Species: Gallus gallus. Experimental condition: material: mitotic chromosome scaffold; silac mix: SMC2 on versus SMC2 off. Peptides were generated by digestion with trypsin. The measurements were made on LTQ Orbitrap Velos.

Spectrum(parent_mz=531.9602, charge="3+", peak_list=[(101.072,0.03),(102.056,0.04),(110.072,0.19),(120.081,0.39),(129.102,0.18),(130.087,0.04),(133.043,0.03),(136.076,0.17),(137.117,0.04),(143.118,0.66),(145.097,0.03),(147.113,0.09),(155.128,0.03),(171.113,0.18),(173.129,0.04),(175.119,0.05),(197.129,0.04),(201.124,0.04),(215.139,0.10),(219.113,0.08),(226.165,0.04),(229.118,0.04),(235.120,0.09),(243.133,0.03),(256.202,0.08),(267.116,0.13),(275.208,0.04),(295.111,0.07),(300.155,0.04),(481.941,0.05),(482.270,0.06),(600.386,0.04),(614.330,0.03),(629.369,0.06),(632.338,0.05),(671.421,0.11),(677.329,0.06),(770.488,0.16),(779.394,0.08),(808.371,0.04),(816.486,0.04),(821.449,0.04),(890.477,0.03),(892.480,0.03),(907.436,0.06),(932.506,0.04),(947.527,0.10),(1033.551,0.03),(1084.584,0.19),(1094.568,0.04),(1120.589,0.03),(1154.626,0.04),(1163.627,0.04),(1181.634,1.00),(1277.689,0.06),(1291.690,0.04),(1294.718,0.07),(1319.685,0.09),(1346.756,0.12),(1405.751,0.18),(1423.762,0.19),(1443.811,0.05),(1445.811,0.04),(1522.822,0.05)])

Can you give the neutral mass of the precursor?
Take the m/z, subtract 1.00728, multiply what remains by 3, and you get 1592.859 Da.

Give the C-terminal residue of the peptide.
That is lysine (K).

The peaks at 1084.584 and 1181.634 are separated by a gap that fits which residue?
The interval measures 97.050 and matches proline (P), residue mass 97.053.

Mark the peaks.
  1181.634 y10
  143.118 a2
  1423.762 y12
  110.072 Imm-H
  1084.584 y9
  129.102 y1-H2O
  171.113 b2
  1405.751 y12-H2O
  215.139 int. EI-CO
  947.527 y8
  235.120 int. PH
  147.113 y1
  1294.718 y11
  1277.689 y11-NH3
  1522.822 y13
  102.056 Imm-E
  201.124 int. VE-CO
  130.087 y1-NH3
  1163.627 y10-H2O
  300.155 b3
  275.208 y2
  816.486 y7
  229.118 int. VE
  243.133 int. EI

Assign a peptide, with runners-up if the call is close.
AVEIPHMDIEALKK
Match confidence: 99%

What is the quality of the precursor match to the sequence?
Theoretical m/z 531.9605; mass error -0.5 ppm.

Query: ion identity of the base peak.
The peak at m/z 1181.634 comes from y10, that is, the last 10 residues (PHMDIEALKK), charge 1+.

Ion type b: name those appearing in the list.
b2 and b3.

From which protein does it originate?
Ribosomal protein (RPL10A, F6SU35), residues 79 to 92 (other genes whose proteins hold it: 1).